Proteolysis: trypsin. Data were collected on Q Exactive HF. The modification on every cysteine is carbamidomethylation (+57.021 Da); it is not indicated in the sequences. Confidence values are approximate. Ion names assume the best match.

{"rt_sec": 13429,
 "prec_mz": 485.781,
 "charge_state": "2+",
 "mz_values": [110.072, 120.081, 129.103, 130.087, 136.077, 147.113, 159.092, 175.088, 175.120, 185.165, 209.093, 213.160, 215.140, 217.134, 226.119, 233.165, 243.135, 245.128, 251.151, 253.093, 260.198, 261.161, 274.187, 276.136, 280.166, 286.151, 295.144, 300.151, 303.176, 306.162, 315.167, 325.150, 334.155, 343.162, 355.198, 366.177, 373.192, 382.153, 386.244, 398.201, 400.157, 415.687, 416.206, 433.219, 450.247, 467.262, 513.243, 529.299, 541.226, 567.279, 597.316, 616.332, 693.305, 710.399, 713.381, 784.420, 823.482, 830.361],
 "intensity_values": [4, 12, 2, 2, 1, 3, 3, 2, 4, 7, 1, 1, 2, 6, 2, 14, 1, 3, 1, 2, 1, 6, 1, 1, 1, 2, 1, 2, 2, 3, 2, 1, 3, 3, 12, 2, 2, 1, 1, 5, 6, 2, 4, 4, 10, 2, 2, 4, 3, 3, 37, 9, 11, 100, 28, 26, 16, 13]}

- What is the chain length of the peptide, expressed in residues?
  Its length is 7 residues.

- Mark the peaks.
  m/z 175.12: y1
m/z 303.18: y2
m/z 450.25: y3
m/z 597.32: y4
m/z 710.40: y5
m/z 823.48: y6
m/z 261.16: b2
m/z 286.15: y2-17
m/z 433.22: y3-17
m/z 233.17: a2
m/z 276.14: int(FQ)
m/z 295.14: int(FF)
m/z 120.08: imm F

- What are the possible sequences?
  1. FLLFFQR [confident]